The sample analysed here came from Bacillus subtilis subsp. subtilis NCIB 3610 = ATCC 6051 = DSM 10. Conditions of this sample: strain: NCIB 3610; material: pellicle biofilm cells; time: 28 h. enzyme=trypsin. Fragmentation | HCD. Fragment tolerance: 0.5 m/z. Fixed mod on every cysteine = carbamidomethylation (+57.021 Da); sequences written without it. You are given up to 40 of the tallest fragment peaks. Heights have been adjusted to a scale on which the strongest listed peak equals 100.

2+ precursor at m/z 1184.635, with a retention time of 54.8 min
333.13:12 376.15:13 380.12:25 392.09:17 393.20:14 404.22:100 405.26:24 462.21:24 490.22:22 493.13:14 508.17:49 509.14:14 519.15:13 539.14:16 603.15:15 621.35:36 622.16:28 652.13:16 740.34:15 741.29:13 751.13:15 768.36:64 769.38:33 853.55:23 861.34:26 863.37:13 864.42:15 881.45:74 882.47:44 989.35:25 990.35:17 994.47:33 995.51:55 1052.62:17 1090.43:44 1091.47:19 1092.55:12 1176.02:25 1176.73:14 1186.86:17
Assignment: KTYDLFIIGGGITGAGTALDAASR
Assignment confidence: confident, 99%
Modifications: none | Intensity explained: 66% | Bond coverage: 12 of 23 | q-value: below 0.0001 | From protein: Aerobic glycerol-3-phosphate dehydrogenase (glpD, P18158) | Position in protein: 21-44 | Organism: Bacillus subtilis | Precursor neutral mass: 2367.255 Da
Peaks accounted for:
| m/z | ion |
|---|---|
| 404.22 | y4 |
| 881.45 | b7 |
| 768.36 | b6 |
| 508.17 | b4 |
| 1090.43 | y12 |
| 882.47 | b7 13C |
| 621.35 | b5 |
| 769.38 | b6 13C |
| 994.47 | b8 |
| 861.34 | y9 |
| 989.35 | y11 |
| 405.26 | y4 13C |
| 490.22 | b4-H2O |
| 990.35 | y11 13C |
| 740.34 | a6 |
| 864.42 | b7-NH3 |
| 509.14 | b4 13C |
| 393.20 | b3 |
| 863.37 | b7-H2O |
| 376.15 | b3-NH3 |
| 519.15 | y5 |
| 333.13 | y3 |